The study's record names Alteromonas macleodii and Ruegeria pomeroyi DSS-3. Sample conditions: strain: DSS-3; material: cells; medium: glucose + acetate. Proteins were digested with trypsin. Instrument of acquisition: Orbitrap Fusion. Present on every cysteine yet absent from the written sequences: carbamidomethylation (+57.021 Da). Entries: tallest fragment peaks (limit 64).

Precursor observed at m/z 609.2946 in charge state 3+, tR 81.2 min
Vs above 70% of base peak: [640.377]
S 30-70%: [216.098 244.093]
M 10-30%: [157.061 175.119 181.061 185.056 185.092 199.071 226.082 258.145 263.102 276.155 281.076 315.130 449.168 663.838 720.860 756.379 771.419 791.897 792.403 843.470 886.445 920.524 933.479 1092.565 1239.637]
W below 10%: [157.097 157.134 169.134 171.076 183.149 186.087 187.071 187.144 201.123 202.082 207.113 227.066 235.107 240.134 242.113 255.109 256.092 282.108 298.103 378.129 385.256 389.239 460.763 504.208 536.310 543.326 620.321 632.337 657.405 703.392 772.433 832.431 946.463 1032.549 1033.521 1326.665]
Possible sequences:
  NEAANSFGDDRIFIEK: 99%
Mods: none
Elemental formula: C79H120N22O28
Calculated mass: 1824.8642 Da
Precursor error: -1.2 ppm
Intensity explained: 40%
Cleavages seen: 10 of 15
Residues whose order the peaks leave open: N1-E2, G8-D9, D10-I12, E15-K16
Interpreted peaks: a2 = 216.098, b2 = 244.093, y2-H2O = 258.145, b2-H2O = 226.082, y9 = 1092.565, b3 = 315.130, y2 = 276.155, y13++ = 756.379, y14++ isotope = 792.403, y12++ = 720.860, y11++ = 663.838, y14++ = 791.897, y10 = 1239.637, y7 = 920.524, y7++ = 460.763, b3-NH3 = 298.103, y11 = 1326.665, y3 = 389.239, b2-NH3 = 227.066, y10++ = 620.321, y4 = 536.310
Likely also present: ADFDMPGTPIR, 2+, precursor 610.29. Ions: y1 = 175.119, b2 = 187.071, y3 = 385.256, b4 = 449.168, y5 = 543.326, y6 = 640.377, y7 = 771.419, y8 = 886.445